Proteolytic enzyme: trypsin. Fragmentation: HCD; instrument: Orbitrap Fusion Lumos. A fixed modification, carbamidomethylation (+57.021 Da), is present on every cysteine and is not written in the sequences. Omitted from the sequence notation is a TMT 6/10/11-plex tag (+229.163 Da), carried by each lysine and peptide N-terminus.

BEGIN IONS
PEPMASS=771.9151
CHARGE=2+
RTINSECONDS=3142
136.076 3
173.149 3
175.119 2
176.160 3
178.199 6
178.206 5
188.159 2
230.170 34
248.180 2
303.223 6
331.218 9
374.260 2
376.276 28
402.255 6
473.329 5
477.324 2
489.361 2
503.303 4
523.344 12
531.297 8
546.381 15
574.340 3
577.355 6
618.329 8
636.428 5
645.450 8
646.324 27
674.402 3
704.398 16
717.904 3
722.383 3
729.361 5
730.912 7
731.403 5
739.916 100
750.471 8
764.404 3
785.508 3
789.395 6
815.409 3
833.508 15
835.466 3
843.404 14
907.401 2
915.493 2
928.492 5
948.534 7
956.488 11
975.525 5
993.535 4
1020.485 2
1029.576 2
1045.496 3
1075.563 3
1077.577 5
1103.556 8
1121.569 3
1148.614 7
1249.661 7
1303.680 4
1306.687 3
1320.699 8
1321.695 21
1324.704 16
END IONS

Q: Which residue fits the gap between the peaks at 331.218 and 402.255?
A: Delta = 71.037; match: alanine (A) (residue mass 71.037).

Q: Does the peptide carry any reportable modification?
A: Yes, the peptide is modified: oxidation on M5.

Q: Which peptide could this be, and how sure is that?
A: TAEDM(ox)NLFK (firm)

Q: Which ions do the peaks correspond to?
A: y1 at 376.276, y2 at 523.344, y3 at 636.428, y4 at 750.471, b1 at 331.218, b2 at 402.255, b3 at 531.297, b4 at 646.324, b6 at 907.401, b7 at 1020.485, y5-CH4SO at 833.508, y6-CH4SO at 948.534, y7-CH4SO at 1077.577, y8-CH4SO at 1148.614, b5-CH4SO at 729.361, b6-CH4SO at 843.404, b7-CH4SO at 956.488, b8-CH4SO at 1103.556, a1 at 303.223, a2 at 374.260, a3 at 503.303, a4 at 618.329, precursor-CH4SO++ at 739.916, cleaved tag at 230.170

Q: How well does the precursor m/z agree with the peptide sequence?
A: The theoretical value, m/z 771.9155, yields a relative error of -0.6 ppm.